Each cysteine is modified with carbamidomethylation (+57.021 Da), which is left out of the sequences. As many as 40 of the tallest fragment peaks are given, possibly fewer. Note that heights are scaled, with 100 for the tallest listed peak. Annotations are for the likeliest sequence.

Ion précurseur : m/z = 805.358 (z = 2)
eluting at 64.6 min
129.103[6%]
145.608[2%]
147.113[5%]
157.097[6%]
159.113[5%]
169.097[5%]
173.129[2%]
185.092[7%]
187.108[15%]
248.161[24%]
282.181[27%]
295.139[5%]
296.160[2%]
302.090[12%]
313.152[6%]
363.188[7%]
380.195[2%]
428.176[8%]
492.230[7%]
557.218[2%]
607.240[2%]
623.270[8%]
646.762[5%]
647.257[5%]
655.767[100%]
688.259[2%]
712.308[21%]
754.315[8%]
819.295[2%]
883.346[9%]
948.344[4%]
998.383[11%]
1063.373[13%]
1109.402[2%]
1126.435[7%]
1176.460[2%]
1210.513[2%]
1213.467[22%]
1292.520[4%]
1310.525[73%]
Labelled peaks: y1+ = 147.11; y2+ = 248.16; y3+ = 363.19; y4+ = 492.23; y5+ = 623.27; y6+ = 754.32; y7+ = 883.35; y8+ = 998.38; y9+ = 1126.44; y10+ = 1213.47; y10++ = 607.24; y11+ = 1310.53; y11++ = 655.77; y12++ = 712.31; b2+ = 187.11; y1-H2O+ = 129.10; y11-H2O+ = 1292.52; y11-H2O++ = 646.76; y11-NH3++ = 647.26; b2-H2O+ = 169.10; b3-H2O+ = 282.18; a2+ = 159.11; internal PS-CO = 157.10; internal PS = 185.09; internal PSQ-H2O = 295.14; internal PSQ = 313.15; internal PSQD = 428.18; internal PSQDE = 557.22; internal PSQDEM = 688.26
Matches:
#1 VSLPSQDEMMEDTK: confident
Modified residues: none | Intensity explained: 90% | Bond coverage: 12 of 13 | Species: Arabidopsis thaliana | Observed mass: 1608.701 Da | Order not shown by the fragments: V1-S2

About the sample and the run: Derived from Arabidopsis thaliana. Sample details: strain: Columbia-0; genotype: wild type. Proteins were cut into peptides with trypsin. The instrument in this experiment was Q Exactive HF; ions were fragmented by HCD.